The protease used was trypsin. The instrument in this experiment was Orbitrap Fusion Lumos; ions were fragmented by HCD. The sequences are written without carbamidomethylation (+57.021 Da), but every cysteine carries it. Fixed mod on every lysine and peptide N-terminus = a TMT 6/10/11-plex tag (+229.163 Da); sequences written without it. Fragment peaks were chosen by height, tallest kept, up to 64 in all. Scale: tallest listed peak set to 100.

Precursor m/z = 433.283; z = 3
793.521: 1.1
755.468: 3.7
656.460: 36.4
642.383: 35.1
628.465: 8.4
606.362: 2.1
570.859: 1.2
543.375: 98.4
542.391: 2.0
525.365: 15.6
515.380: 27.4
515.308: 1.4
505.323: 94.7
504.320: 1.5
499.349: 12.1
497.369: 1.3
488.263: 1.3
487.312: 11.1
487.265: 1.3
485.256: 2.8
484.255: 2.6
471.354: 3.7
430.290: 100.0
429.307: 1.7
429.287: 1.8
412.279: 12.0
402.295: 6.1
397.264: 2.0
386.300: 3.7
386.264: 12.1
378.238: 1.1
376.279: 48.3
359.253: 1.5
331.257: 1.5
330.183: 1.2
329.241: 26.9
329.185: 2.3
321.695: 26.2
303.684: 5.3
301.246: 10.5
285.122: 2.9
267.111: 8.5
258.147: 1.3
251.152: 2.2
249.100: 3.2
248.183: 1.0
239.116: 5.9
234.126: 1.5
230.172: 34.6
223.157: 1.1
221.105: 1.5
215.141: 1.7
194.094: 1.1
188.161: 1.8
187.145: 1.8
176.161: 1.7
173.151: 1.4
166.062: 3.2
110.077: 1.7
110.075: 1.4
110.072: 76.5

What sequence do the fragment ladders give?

Precursor: m/z 433.283; charge: 3+; neutral mass: 1296.827 Da.

The y-ion series, read from the C-terminus, with a start of 19.018 (water plus a proton):
y1 376.279: +357.261 = K(+229.16)
y2 505.323: +129.044 = E
y3 642.383: +137.060 = H
y4 755.468: +113.085 = L/I
Delta mass, final y ion to intact peptide (MH+): 542.37 = residues not identified by this step

From a start of one proton (1.007), the b ions read from the N-terminal end:
b1 329.241: +328.234 = V with the terminal +229.16
b2 430.290: +101.049 = T
b3 543.375: +113.085 = L/I
b4 656.460: +113.085 = L/I
b5 793.521: +137.061 = H
End of the b ladder to MH+ - H2O: 486.30 = tentatively E + K(+229.16), order unknown

The peptide assignment is VTLIHEK, for which the calculated mass is 1296.817 Da. The ladders do not distinguish L from I.

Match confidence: 0.99
Assignments: 430.290 (b2); 543.375 (b3); 505.323 (y2); 110.072 (H immonium); 376.279 (y1); 656.460 (b4); 642.383 (y3); 230.172 (whole tag); 515.380 (a3); 329.241 (b1); 321.695 (y3^2); 525.365 (b3-H2O); 412.279 (b2-H2O); 487.312 (y2-H2O); 301.246 (a1); 267.111 (internal HE); 628.465 (a4); 402.295 (a2); 239.116 (internal HE-CO); 755.468 (y4); 249.100 (internal HE-H2O); 251.152 (internal IH); 397.264 (b5^2); 187.145 (internal TL-CO); 215.141 (internal TL); 359.253 (y1-NH3); 793.521 (b5); 378.238 (y4^2); 223.157 (internal IH-CO)